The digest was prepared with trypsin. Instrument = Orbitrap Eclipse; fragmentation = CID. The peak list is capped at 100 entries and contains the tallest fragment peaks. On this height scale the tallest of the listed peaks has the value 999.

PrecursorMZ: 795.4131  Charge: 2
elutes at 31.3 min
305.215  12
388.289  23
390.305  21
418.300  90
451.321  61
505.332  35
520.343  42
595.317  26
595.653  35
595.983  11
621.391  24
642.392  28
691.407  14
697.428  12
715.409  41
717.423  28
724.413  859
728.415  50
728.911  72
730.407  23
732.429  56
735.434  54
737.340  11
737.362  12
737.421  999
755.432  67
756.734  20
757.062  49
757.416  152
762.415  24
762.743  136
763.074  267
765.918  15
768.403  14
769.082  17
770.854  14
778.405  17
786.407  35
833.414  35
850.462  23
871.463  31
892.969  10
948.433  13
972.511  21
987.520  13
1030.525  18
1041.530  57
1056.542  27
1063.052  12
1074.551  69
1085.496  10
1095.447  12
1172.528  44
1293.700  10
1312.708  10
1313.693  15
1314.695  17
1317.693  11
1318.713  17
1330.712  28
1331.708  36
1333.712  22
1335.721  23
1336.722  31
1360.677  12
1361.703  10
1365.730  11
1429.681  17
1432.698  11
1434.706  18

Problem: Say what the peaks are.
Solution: 451.321 -> y1 +K(+304.21); 833.414 -> y4 +NTS(+79.97); 948.433 -> y5 +D; 1085.496 -> y6 +H; 1172.528 -> y7 +S; 418.300 -> b1 +(+304.21)-I; 505.332 -> b2 +S; 642.392 -> b3 +H; 757.416 -> b4 +D; 871.463 -> b5 +N; 972.511 -> b6 +T; 520.343 -> y2-H3PO4; 621.391 -> y3-H3PO4; 735.434 -> y4-H3PO4; 850.462 -> y5-H3PO4; 987.520 -> y6-H3PO4; 1074.551 -> y7-H3PO4; 1041.530 -> b7-H3PO4; 390.305 -> a1; 786.407 -> prec-H2O++; 305.215 -> intact tag

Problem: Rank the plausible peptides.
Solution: (+304.21)-ISHDNTS(+79.97)K(+304.21)
Conf.: 99%

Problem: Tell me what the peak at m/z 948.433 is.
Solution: Identity of m/z 948.433: y5 - the last 5 residues (DNTSK), charge 1+.

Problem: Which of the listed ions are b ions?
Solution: b1, b2, b3, b4, b5 and b6.

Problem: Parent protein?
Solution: CRAL/TRIO domain-containing protein, putative (PF3D7_0626400, C6KTA0), residues 756 to 763.